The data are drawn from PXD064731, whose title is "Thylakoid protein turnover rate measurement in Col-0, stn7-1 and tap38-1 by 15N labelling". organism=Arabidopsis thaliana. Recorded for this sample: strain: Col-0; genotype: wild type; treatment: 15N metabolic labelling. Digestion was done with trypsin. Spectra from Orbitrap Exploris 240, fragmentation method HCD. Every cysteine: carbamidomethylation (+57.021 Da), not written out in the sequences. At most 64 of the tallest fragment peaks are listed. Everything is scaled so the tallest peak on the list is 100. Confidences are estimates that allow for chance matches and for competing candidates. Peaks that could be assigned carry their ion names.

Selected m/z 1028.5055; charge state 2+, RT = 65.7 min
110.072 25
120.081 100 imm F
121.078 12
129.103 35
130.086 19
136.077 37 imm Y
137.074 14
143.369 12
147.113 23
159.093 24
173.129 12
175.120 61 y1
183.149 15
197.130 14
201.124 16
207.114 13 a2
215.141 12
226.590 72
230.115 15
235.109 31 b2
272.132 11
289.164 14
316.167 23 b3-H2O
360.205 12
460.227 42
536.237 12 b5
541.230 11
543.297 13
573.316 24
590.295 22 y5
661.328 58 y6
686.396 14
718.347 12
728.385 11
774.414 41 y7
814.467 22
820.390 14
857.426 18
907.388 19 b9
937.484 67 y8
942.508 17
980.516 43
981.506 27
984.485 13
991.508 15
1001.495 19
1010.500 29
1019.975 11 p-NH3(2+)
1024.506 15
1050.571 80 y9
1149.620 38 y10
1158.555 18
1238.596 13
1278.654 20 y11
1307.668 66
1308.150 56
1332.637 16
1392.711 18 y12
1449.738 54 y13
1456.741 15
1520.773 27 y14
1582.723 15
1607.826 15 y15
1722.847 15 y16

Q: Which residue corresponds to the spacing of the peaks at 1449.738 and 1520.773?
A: With a residue mass of 71.037, alanine (A) matches the gap of 71.035.

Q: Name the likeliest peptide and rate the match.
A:
1) FSVDSAGNEVLYIAANTER (confident)

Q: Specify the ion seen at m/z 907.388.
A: The ion b9 gives the peak at m/z 907.388; it corresponds to the first 9 residues (FSVDSAGNE), charge 1+.

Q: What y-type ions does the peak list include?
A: y1, y5, y6, y7, y8, y9, y10, y11, y12, y13, y14, y15 and y16.